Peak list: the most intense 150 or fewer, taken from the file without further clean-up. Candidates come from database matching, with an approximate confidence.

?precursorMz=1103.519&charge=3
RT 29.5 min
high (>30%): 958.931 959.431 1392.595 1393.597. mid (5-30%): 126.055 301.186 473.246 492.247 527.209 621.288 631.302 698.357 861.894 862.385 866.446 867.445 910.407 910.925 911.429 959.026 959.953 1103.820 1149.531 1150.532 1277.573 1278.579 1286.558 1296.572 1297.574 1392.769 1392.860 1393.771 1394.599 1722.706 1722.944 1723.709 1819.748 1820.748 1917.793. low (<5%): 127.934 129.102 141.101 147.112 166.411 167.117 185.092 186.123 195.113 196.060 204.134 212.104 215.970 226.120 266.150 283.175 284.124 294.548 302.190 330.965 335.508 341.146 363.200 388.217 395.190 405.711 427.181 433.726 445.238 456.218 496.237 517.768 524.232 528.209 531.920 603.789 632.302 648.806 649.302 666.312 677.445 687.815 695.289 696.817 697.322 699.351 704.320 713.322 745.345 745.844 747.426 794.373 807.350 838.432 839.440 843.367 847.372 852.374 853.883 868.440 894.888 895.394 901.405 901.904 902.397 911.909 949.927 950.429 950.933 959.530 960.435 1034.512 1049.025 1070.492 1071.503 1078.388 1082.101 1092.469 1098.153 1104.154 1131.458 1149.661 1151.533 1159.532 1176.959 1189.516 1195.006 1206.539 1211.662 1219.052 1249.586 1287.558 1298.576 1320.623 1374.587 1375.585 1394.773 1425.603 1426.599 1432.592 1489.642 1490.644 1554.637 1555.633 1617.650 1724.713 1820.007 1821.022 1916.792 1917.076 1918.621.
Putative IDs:
* ASASRPQPAPADGADPPPAEEPEARPDGEGSPGK (prob. 90%)
Elemental formula: C138H214N42O53 | Calculated mass: 3307.5341 Da | Share of listed intensity explained: 31% | Bonds covered: 17 of 33 | Protein match: Breakpoint cluster region protein (BCR, P11274) | Protein positions: 92-125 | Organism: Homo sapiens | Measured neutral mass: 3307.535 Da
Peak assignments:
129.102: y1-H2O
147.112: y1
186.123: y2-H2O
204.134: y2
212.104: b3-H2O
283.175: y3-H2O
301.186: y3
302.190: y3 M+1
388.217: y4
433.726: b9 2+
445.238: y5
456.218: b5-NH3
473.246: b5
517.768: b11 2+
603.789: b13 2+
631.302: y7
632.302: y7 M+1
648.806: y13 2+
649.302: y13 2+ M+1
687.815: b15-H2O 2+
696.817: b15 2+
697.322: b15 2+ M+1
698.357: b7
704.320: y14-H2O 2+
713.322: y14 2+
745.345: b16 2+
745.844: b16 2+ M+1
843.367: y9
861.894: y17 2+
866.446: b9
867.445: b9 M+1
901.405: y18-H2O 2+
901.904: y18-H2O 2+ M+1
902.397: y18-H2O 2+ M+2
910.407: y18 2+
949.927: y19-H2O 2+
950.429: y19-H2O 2+ M+1
950.933: y19-H2O 2+ M+2
958.931: y19 2+
959.431: y19 2+ M+1

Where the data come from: This sample is of Homo sapiens origin. Experimental condition: clinical group: histologically normal; time: adult; material: CD8+ T cells; extract: basic reversed-phase peptide fractionation; method: basic reversed-phase fractionation, LTQ Orbitrap Elite; fraction: 11. Cleavage enzyme: trypsin. Fragmented by HCD.